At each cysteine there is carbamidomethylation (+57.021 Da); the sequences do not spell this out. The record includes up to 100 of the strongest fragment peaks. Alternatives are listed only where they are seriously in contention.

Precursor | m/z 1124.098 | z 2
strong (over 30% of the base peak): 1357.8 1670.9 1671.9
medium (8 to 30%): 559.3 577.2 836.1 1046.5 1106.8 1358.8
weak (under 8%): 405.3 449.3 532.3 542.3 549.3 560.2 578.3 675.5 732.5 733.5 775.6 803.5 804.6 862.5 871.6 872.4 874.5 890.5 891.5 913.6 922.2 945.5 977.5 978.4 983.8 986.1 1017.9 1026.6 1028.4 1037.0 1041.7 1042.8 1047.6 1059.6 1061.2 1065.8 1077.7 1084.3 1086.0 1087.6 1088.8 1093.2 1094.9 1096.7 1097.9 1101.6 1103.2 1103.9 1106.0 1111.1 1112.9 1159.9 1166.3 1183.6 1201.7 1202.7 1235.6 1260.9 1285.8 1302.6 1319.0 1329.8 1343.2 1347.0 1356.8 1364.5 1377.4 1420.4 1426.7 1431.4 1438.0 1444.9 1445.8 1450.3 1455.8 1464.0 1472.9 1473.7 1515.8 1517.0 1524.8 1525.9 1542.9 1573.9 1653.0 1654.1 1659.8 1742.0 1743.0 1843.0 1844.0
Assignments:
b3: 405.3
a5: 549.3
b5-H2O: 559.3
b5: 577.2
b5 M+1: 578.3
y7: 732.5
y7 M+1: 733.5
y8: 803.5
y8 M+1: 804.6
y17^2: 836.1
y18^2: 871.6
y9: 874.5
b8: 890.5
y19^2: 922.2
y10: 945.5
y20^2: 986.1
y11: 1046.5
y11 M+1: 1047.6
b11-H2O: 1183.6
b11: 1201.7
b11 M+1: 1202.7
b12: 1302.6
b13-NH3: 1356.8
y14: 1357.8
y14 M+1: 1358.8
b14-H2O: 1426.7
b14: 1444.9
b14 M+1: 1445.8
y15-NH3: 1455.8
y15: 1472.9
b15: 1515.8
y16: 1573.9
y17-H2O: 1653.0
b17: 1659.8
y17: 1670.9
y17 M+1: 1671.9
y18: 1742.0
b18-H2O: 1743.0
y19: 1843.0
y19 M+1: 1844.0
Assignment: LYQTAPTDPTITAAAGSTLNIK (firm)
Modifications: none
Chemical formula: C99H163N25O34
Monoisotopic mass: 2246.1794 Da
Order not fixed by the main ion series: L1-Y2, P9-I11, G16-S17, T18-K22

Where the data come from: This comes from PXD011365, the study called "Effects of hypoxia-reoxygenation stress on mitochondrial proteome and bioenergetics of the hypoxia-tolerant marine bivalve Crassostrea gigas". In terms of species, the sample is from Magallana gigas. Experimental condition: material: gill mitochondria; extract: phosphoprotein-enriched mitochondrial proteins. The proteins had been digested by trypsin. Fragment tolerance: 0.5 m/z.